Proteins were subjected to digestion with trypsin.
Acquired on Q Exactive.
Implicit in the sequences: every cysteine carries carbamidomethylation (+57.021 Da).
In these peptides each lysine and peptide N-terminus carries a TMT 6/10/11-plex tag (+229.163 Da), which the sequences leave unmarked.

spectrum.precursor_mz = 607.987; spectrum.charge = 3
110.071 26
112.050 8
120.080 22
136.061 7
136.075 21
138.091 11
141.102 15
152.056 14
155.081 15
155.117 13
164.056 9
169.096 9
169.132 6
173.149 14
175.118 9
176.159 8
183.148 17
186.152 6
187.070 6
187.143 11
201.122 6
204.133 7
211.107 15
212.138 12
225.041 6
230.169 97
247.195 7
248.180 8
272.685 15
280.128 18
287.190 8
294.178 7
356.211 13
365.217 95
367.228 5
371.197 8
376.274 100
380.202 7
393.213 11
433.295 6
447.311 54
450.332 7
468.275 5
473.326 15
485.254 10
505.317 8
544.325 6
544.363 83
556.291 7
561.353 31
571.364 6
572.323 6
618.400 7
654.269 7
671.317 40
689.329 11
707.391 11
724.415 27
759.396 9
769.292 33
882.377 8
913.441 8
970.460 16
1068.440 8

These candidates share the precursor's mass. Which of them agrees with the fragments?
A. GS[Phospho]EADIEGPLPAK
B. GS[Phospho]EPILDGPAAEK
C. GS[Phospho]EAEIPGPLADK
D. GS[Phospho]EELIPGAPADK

Option A.

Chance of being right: 0.99
Fragment ions: cleaved tag = 230.17 | y3++ = 272.69 | b1 = 287.19 | b2-H3PO4 = 356.21 | int(GPLP) = 365.22 | y1 = 376.27 | y2 = 447.31 | b3-H3PO4 = 485.25 | y3 = 544.36 | b4-H3PO4 = 556.29 | b4 = 654.27 | b5-H3PO4 = 671.32 | b5 = 769.29 | b6 = 882.38 | b7-H3PO4 = 913.44 | b8-H3PO4 = 970.46 | b8 = 1068.44